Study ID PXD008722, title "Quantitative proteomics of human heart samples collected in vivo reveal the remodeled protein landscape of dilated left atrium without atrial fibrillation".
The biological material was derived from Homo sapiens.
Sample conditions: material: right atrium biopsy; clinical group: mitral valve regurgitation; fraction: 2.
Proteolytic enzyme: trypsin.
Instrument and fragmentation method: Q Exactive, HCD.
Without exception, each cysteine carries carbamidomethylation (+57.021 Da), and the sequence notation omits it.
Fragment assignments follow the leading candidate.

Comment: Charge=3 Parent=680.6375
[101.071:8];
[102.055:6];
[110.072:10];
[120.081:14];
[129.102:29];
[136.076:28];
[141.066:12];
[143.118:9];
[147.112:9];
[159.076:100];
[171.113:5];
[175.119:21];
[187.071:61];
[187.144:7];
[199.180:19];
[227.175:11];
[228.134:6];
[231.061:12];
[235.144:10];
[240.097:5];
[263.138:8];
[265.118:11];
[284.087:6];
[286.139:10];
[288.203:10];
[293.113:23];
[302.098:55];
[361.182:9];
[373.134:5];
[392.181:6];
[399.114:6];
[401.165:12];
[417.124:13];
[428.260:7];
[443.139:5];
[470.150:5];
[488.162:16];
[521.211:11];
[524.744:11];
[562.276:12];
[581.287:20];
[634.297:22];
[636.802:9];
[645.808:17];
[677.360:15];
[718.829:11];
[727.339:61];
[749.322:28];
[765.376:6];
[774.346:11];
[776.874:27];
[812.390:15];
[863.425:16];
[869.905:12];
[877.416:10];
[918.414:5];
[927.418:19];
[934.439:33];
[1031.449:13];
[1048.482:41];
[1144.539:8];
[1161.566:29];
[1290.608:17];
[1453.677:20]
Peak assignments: a(2) (159.076), y(12)++ (727.339), b(2) (187.071), b(3) (302.098), y(9) (1048.482), y(8) (934.439), y(10) (1161.566), imm(Y) (136.076), y(6) (749.322), y(13)++ (776.874), int(YE) (293.113), y(5) (634.297), y(1) (175.119), y(10)++ (581.287), y(12) (1453.677), y(16)++ (927.418), y(11) (1290.608), y(11)++ (645.808), b(5) (488.162), y(14)++ (812.390), y(9)-NH3 (1031.449), b(4) (417.124), int(DD) (231.061), int(DDAV) (401.165), y(15)++ (869.905), y(12)-NH3++ (718.829), int(YE-CO) (265.118), y(4) (521.211), y(9)++ (524.744), y(7) (877.416), int(VY-CO) (235.144), int(DAV) (286.139), int(AV-CO) (143.118), y(11)-H2O++ (636.802), y(3) (361.182), int(VY) (263.138), y(10)-NH3 (1144.539), imm(E) (102.055), int(VYE) (392.181), b(4)-H2O (399.114), int(LN) (228.134), b(3)-H2O (284.087), int(ADDA) (373.134), b(5)-H2O (470.150), int(AV) (171.113), y(16)-H2O++ (918.414)
Plausible peptides: {"DADDAVYELNGKDLCGER": 0.99}
Molecular formula: C83H130N24O34S
Theoretical neutral mass: 2038.8902 Da
Backbone bonds with an ion: 15 of 17
Protein: Serine/arginine-rich splicing factor 4 (SRSF4, Q08170)
Protein positions: 47-64
Measured neutral mass: 2038.891 Da
Residues the ladder does not order: D1-A2, G16-E17